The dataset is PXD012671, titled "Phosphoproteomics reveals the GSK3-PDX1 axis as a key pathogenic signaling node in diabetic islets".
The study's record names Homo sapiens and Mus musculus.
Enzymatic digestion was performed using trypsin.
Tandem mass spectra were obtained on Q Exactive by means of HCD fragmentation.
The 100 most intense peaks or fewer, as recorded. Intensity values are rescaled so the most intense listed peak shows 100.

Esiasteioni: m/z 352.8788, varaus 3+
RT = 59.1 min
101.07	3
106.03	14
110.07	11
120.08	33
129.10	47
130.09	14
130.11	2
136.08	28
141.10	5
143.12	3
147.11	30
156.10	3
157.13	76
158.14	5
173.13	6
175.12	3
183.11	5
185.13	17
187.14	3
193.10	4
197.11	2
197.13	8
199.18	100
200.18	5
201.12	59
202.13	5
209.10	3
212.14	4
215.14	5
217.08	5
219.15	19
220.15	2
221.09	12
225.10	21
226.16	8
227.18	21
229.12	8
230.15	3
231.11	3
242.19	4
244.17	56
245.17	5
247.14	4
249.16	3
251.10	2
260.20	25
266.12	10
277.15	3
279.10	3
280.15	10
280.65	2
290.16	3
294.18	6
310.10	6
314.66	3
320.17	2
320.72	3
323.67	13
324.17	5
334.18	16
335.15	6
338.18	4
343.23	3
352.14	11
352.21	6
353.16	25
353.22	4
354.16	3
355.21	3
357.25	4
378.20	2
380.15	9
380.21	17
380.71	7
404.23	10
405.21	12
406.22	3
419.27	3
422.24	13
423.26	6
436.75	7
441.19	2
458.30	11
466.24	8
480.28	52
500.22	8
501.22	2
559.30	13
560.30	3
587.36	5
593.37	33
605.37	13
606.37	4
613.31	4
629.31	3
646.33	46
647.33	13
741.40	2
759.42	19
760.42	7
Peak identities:
157.13 → a2
129.10 → y1-H2O
646.33 → y5
120.08 → imm(F)
147.11 → y1
353.16 → int(SHQ)
759.42 → y6
380.21 → y6(2+)
185.13 → b2
130.09 → y1-NH3
422.24 → y3
647.33 → y5 iso1
323.67 → y5(2+)
559.30 → y4
405.21 → y3-NH3
110.07 → imm(H)
404.23 → y3-H2O
280.15 → y4(2+)
466.24 → int(LSHQ)
500.22 → int(SHQF)
436.75 → y7(2+)
760.42 → y6 iso1
380.71 → y6(2+) iso1
294.18 → y2
335.15 → int(SHQ-H2O)
324.17 → y5(2+) iso1
158.14 → a2 iso1
338.18 → int(LSH)
560.30 → y4 iso1
277.15 → y2-NH3
354.16 → int(SHQ) iso1
101.07 → imm(Q)
406.22 → y3-NH3 iso1
629.31 → y5-NH3
314.66 → y5-H2O(2+)
501.22 → int(SHQF) iso1
320.17 → int(LSH-H2O)
280.65 → y4(2+) iso1
741.40 → y6-H2O
130.11 → y1-H2O iso1
Best hit: ALLLSHQFK [0.99]
Modified residues: none | Formula: C50H81N13O12 | Precursor mass error: +1.7 ppm | Source protein: Transmembrane protein 201 (TMEM201, Q5SNT2) | Protein's organism: Homo sapiens | Observed mass: 1055.615 Da | Order not fixed by the main ion series: A1-L2